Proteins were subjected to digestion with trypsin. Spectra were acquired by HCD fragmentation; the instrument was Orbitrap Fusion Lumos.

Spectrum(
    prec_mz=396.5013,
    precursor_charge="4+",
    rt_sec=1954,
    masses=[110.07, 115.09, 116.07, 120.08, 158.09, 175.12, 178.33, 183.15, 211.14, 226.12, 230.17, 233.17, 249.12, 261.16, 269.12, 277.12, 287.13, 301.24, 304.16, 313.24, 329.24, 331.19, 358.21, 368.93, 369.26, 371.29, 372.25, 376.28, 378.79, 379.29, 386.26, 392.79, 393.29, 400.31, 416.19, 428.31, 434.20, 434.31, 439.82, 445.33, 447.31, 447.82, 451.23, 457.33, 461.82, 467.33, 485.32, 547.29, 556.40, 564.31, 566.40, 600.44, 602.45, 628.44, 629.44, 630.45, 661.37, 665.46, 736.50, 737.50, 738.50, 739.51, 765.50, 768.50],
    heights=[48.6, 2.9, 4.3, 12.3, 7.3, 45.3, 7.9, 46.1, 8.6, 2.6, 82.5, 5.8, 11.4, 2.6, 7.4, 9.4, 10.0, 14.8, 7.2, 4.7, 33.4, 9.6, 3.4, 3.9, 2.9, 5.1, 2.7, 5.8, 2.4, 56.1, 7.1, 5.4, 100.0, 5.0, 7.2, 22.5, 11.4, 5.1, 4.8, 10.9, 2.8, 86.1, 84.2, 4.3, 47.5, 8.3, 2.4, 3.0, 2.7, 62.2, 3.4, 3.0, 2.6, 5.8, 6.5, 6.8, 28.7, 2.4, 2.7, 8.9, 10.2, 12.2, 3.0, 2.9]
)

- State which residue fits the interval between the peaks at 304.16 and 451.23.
  It works out to 147.07, which fits phenylalanine (F) (residue mass 147.07).

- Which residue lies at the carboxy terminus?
  Arginine, symbol R.

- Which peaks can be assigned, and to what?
  y1 +R at 175.12, y2 +E at 304.16, y3 +F at 451.23, y3++ at 226.12, y4 +I at 564.31, y5 +P at 661.37, y5++ at 331.19, b1 +[TMT6plex]-V at 329.24, b2 +V at 428.31, b3++ +K[TMT6plex] at 393.29, b4++ +H at 461.82, y1-NH3 at 158.09, y2-NH3 at 287.13, y3-NH3 at 434.20, y4-NH3 at 547.29, a1 at 301.24, a2 at 400.31, int(PI-CO) at 183.15, int(PI) at 211.14, int(IF-CO) at 233.17, int(FE-CO) at 249.12, int(IF) at 261.16, int(FE) at 277.12, int(PIF) at 358.21, int(VK[TMT6plex]) at 457.33, H immonium at 110.07, F immonium at 120.08, tag ion at 230.17

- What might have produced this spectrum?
  [TMT6plex]-VVK[TMT6plex]HPIFER
Match probability: 99%
Close rivals: none found

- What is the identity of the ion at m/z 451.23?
  The m/z 451.23 peak is y3, meaning the last 3 residues (FER), charge 1+.